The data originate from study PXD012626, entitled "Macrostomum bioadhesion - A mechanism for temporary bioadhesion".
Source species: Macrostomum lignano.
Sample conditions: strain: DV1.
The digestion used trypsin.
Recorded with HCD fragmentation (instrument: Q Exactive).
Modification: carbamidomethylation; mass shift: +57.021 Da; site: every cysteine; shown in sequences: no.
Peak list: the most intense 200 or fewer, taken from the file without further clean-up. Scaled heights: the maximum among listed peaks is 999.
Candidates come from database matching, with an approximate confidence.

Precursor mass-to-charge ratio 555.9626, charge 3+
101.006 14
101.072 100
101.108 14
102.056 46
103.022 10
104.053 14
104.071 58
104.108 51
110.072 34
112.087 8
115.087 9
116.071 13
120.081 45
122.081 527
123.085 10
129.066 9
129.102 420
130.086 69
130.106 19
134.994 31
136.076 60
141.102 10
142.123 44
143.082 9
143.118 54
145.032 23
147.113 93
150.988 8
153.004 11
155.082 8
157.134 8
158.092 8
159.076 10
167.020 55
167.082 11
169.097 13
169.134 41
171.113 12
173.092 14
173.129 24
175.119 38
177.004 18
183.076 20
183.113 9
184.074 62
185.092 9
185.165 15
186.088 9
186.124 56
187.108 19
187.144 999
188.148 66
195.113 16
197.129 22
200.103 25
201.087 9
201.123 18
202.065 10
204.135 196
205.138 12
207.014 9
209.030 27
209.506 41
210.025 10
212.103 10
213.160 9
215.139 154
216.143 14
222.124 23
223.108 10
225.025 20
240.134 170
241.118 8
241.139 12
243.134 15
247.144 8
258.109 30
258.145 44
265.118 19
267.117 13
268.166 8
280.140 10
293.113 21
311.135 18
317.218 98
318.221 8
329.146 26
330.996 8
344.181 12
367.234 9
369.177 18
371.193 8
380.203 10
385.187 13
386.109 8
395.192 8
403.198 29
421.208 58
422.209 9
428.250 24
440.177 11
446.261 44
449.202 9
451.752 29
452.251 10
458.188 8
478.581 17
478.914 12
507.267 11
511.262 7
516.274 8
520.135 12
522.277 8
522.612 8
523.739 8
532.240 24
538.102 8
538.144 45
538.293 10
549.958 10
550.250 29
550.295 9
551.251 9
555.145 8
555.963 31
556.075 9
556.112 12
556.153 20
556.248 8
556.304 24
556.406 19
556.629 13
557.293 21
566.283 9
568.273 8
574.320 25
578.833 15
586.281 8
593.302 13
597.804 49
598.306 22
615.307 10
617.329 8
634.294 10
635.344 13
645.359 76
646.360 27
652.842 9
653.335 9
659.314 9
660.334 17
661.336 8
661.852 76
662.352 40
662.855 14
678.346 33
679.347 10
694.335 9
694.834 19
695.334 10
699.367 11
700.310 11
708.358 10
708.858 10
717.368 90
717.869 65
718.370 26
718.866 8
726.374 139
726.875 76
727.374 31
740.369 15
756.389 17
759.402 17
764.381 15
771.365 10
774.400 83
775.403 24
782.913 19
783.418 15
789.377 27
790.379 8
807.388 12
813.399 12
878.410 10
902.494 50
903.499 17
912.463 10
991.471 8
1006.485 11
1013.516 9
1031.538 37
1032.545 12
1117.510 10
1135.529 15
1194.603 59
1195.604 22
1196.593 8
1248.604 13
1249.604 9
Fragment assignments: [(101.072, "immonium Q"), (101.108, "immonium K"), (102.056, "immonium E"), (129.102, "y1-H2O+"), (130.086, "y1-NH3+"), (130.106, "y1-H2O+ M+1"), (136.076, "immonium Y"), (143.118, "internal LG-CO"), (147.113, "y1+"), (171.113, "internal LG"), (173.092, "internal EA-CO"), (183.076, "internal EA-H2O"), (186.124, "y2-H2O+"), (187.108, "y2-NH3+"), (187.144, "a2+"), (188.148, "a2+ M+1"), (197.129, "b2-H2O+"), (200.103, "internal AQ"), (201.087, "internal EA"), (204.135, "y2+"), (205.138, "y2+ M+1"), (215.139, "b2+"), (216.143, "b2+ M+1"), (240.134, "internal EK-H2O"), (241.139, "internal EK-H2O M+1"), (243.134, "internal IE"), (258.109, "internal QE"), (258.145, "internal EK"), (265.118, "internal YE-CO"), (293.113, "internal YE"), (311.135, "internal EAQ-H2O"), (317.218, "y3+"), (318.221, "y3+ M+1"), (329.146, "internal EAQ"), (344.181, "b3+"), (371.193, "internal QEL"), (403.198, "internal EKY-H2O"), (421.208, "internal EKY"), (422.209, "internal EKY M+1"), (428.250, "y4-H2O+"), (446.261, "y4+"), (451.752, "y8++"), (452.251, "y8++ M+1"), (458.188, "internal EAQE"), (507.267, "y9-H2O++"), (511.262, "b8++"), (516.274, "y9++"), (522.277, "y13+++"), (522.612, "y13+++ M+1"), (549.958, "prec-H2O+++"), (550.250, "internal EKYE"), (550.295, "prec-H2O+++ M+1"), (551.251, "internal EKYE M+1"), (555.963, "prec+++"), (574.320, "y5+"), (597.804, "y10++"), (598.306, "y10++ M+1"), (617.329, "b5-H2O+"), (635.344, "b5+"), (645.359, "y6+"), (646.360, "y6+ M+1"), (652.842, "y11-H2O++"), (653.335, "y11-NH3++"), (661.852, "y11++"), (662.352, "y11++ M+1"), (662.855, "y11++ M+2"), (717.368, "y12-H2O++"), (717.869, "y12-H2O++ M+1"), (718.370, "y12-H2O++ M+2"), (718.866, "y12-H2O++ M+3"), (726.374, "y12++"), (726.875, "y12++ M+1"), (727.374, "y12++ M+2"), (756.389, "y7-H2O+"), (764.381, "b6+"), (774.400, "y7+"), (775.403, "y7+ M+1"), (782.913, "y13++"), (783.418, "y13++ M+1"), (902.494, "y8+"), (903.499, "y8+ M+1"), (1031.538, "y9+"), (1032.545, "y9+ M+1"), (1194.603, "y10+"), (1195.604, "y10+ M+1")]
Top hit: TIEKYEKEAQELGK
Estimated confidence: high
Competing matches: none in contention
Monoisotopic mass: 1664.8621 Da
Mass error: +2.3 ppm
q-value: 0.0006
Neutral mass: 1664.866 Da
Residues the ladder does not order: none